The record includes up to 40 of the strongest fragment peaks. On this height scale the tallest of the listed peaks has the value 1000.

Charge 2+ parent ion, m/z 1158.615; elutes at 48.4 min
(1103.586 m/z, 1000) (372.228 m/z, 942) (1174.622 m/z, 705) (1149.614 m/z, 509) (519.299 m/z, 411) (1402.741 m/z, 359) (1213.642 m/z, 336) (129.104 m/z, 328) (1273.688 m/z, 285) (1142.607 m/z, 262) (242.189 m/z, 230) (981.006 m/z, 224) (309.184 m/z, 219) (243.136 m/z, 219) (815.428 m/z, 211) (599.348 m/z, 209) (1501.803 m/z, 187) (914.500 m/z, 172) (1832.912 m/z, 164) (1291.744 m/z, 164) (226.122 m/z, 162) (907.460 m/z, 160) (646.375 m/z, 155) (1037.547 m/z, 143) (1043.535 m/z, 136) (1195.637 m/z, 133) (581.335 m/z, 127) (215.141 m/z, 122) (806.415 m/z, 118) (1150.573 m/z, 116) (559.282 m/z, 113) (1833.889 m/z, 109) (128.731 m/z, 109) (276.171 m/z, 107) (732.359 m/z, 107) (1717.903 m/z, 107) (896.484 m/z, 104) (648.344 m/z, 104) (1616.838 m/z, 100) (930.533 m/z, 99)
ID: EILKDTDVEVAPVTSAEFPQK, 0.99
Formula: C103H166N24O36; Intensity explained: 85%; Bond coverage: 15 of 20; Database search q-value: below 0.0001; Species: Leuconostoc gasicomitatum; Neutral mass: 2315.215 Da; Order taken from the database: E1-I2, P12-V13, S15-A16, P19-K21
Peaks accounted for:
- 372.228: y3+
- 519.299: y4+
- 648.344: y5+
- 806.415: y7+
- 907.460: y8+
- 1103.586: y10+
- 1174.622: y11+
- 1273.688: y12+
- 1402.741: y13+
- 1501.803: y14+
- 1616.838: y15+
- 1832.912: y17+
- 981.006: y18++
- 1037.547: y19++
- 243.136: b2+
- 599.348: b5+
- 815.428: b7+
- 914.500: b8+
- 1043.535: b9+
- 1142.607: b10+
- 1213.642: b11+
- 129.104: y1-H2O+
- 581.335: b5-H2O+
- 896.484: b8-H2O+
- 1195.637: b11-H2O+
- 215.141: a2+
- 1149.614: parent-H2O++
- 226.122: internal PQ
- 242.189: internal LK

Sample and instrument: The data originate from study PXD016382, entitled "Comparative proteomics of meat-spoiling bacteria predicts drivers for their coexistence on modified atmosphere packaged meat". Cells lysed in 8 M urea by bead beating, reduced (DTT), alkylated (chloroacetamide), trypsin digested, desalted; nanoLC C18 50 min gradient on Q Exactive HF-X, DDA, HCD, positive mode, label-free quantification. Sample details: material: bacterial cells; medium: meat simulation medium; time: exponential growth phase. Enzyme used for proteolysis: trypsin. Mass spectrometer: Q Exactive HF-X. Fragmentation method: HCD.